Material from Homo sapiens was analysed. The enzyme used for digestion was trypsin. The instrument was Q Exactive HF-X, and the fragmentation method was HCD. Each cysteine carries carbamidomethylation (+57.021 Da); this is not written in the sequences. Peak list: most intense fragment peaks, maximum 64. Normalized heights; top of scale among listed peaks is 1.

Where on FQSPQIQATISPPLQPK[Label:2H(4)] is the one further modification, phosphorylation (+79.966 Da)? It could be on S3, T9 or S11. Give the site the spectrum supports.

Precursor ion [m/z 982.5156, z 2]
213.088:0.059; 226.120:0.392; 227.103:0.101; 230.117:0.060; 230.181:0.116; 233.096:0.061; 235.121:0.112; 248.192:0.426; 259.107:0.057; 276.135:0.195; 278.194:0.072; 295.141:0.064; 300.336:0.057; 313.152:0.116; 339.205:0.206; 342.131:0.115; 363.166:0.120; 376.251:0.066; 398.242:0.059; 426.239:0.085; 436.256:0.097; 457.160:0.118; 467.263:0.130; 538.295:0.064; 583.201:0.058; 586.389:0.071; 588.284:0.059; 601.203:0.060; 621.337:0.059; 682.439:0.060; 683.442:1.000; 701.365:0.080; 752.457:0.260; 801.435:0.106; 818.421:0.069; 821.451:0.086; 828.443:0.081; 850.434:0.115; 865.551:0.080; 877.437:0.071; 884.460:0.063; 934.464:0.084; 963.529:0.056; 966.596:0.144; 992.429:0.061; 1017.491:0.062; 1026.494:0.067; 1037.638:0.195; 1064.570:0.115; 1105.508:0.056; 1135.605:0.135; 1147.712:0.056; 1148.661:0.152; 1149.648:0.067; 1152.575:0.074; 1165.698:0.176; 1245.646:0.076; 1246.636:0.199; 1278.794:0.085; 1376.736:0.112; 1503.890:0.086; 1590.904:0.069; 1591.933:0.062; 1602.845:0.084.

When tested against y7 at 850.434 and y8 at 963.529, the placement at S11 holds and the placement at T9 does not. The modification must be on S11, not on S3, to fit b3 at 363.166, y7 at 850.434 and y10 at 1135.605. Position of the modification: S11. Written out: FQSPQIQATIS[Phospho]PPLQPK[Label:2H(4)].

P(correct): 0.99
Assignments: 683.442 is y6; 248.192 is y2; 226.120 is internal PQ; 752.457 is y7-H3PO4; 339.205 is internal PQI; 1246.636 is y11-NH3; 1037.638 is y10-H3PO4; 276.135 is b2; 1165.698 is y11-H3PO4; 966.596 is y9-H3PO4; 1135.605 is y10; 467.263 is internal PQIQ; 363.166 is b3; 230.181 is y2-H2O; 313.152 is internal QSP; 850.434 is y7; 1064.570 is y9; 1376.736 is y12; 801.435 is y14++; 436.256 is internal PPLQ; 1503.890 is y14-H3PO4; 426.239 is internal SPQI; 1278.794 is y12-H3PO4; 701.365 is b6; 865.551 is y8-H3PO4; 1245.646 is y11-H2O; 586.389 is y5; 1590.904 is y15-H3PO4; 376.251 is y3; 295.141 is internal QSP-H2O; 588.284 is b5; 259.107 is b2-NH3; 963.529 is y8